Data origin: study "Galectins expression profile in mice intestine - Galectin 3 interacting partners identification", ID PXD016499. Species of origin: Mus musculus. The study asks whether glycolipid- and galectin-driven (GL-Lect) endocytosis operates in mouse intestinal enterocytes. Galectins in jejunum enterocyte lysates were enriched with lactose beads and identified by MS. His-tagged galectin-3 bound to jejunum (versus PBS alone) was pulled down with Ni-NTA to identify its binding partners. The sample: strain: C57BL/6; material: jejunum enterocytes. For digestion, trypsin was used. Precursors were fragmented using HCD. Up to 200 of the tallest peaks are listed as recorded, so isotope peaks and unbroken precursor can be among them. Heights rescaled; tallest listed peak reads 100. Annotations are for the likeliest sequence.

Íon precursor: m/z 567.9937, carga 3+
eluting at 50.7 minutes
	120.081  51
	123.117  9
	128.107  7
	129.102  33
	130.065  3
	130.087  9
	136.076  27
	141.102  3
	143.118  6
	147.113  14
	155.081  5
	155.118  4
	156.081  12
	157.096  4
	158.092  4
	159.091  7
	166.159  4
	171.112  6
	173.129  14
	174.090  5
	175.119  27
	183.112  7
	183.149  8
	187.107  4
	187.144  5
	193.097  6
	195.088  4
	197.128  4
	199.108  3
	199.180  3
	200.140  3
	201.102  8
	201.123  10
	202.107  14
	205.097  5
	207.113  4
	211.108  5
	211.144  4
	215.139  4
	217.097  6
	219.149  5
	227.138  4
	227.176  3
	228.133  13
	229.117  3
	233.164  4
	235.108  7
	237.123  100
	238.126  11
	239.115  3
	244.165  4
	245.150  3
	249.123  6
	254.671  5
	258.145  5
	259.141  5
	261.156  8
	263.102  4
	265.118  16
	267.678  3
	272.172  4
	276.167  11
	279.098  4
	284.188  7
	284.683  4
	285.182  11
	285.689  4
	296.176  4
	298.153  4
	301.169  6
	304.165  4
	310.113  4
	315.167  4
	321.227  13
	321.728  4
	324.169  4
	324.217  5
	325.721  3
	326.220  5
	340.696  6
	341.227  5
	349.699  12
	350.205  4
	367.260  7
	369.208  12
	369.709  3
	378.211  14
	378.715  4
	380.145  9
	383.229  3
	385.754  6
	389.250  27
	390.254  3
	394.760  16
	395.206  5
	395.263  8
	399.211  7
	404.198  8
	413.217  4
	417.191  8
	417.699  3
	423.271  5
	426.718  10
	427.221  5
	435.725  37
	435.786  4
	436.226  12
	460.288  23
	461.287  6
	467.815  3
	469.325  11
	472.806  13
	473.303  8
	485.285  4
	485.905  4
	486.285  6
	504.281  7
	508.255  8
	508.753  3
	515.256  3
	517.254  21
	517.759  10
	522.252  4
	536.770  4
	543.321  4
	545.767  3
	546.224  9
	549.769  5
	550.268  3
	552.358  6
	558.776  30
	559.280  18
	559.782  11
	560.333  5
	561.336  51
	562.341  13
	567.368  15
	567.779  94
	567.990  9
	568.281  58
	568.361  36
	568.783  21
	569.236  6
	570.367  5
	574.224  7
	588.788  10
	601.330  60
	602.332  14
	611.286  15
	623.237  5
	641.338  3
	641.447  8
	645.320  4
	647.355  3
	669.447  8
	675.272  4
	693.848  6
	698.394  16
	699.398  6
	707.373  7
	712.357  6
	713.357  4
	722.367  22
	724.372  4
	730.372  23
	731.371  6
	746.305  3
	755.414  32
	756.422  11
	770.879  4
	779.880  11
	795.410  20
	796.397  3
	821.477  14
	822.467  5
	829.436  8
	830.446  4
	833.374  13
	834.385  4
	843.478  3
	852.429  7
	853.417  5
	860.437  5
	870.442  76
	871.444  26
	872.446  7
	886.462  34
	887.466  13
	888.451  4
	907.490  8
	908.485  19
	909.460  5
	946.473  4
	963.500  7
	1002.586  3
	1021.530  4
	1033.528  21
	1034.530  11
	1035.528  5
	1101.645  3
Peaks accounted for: 175.119 y1 +R, 276.167 y2 +T, 389.250 y3 +L, 504.281 y4 +D, 601.330 y5 +P, 301.169 y5++, 730.372 y6 +E, 829.436 y7 +V, 886.462 y8 +G, 1033.528 y9 +F, 341.227 b3 +RAL, 469.325 b4 +K, 570.367 b5 +T, 285.689 b5++, 669.447 b6 +V, 1101.645 b10, 158.092 y1-NH3, 259.141 y2-NH3, 712.357 y6-H2O, 552.358 b5-H2O, 326.220 b6-H2O++, 641.447 a6, 567.990 p+++, 304.165 int(VFG), 427.221 int(PDLT), 120.081 imm(F), 390.254 y3 M+1, 602.332 y5 M+1, 713.357 y6-H2O M+1, 731.371 y6 M+1, 830.446 y7 M+1, 887.466 y8 M+1, 1034.530 y9 M+1, 1035.528 y9 M+2
Potential peptides:
1. RALKTVFGVEPDLTR 0.99
Modifications: none
Molecular formula: C76H128N22O22
Error: +1.1 ppm
Explained intensity: 20%
Backbone bonds with an ion: 12 of 14
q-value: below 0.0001
Protein match: Cytosolic non-specific dipeptidase (Cndp2, Q9D1A2)
Position in protein: 399-413
Protein's organism: Mus musculus
Neutral mass: 1700.959 Da